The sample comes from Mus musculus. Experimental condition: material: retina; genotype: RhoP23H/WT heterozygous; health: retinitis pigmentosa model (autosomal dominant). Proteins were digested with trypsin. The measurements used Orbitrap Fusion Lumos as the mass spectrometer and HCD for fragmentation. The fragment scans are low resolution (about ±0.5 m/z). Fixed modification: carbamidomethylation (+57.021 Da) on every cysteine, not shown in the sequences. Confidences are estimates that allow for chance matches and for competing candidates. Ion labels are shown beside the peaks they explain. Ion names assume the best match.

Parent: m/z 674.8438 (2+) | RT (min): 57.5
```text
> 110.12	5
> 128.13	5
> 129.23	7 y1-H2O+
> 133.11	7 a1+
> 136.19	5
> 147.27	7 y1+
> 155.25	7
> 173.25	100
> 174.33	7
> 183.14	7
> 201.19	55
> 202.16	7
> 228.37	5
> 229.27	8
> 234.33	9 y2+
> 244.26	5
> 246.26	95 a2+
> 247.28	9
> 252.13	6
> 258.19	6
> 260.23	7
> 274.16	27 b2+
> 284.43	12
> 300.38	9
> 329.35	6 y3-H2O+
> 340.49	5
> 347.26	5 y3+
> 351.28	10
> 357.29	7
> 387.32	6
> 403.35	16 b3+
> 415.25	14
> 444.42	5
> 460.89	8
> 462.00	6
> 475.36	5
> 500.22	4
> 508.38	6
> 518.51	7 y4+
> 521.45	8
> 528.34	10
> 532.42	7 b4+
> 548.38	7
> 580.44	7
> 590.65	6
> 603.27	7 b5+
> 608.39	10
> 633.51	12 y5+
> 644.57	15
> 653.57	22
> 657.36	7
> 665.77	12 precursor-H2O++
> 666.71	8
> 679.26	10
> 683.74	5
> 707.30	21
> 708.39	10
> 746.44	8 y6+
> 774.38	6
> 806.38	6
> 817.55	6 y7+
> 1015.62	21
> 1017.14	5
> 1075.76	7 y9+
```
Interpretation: CIEEAIDK[Carbamyl]LSK
ID confidence: 0.90
Elemental formula: C56H97N15O21S; Theoretical neutral mass: 1347.6704 Da; Precursor error: +1.9 ppm; Bond coverage: 9 of 10; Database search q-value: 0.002; Order not shown by the fragments: C1-I2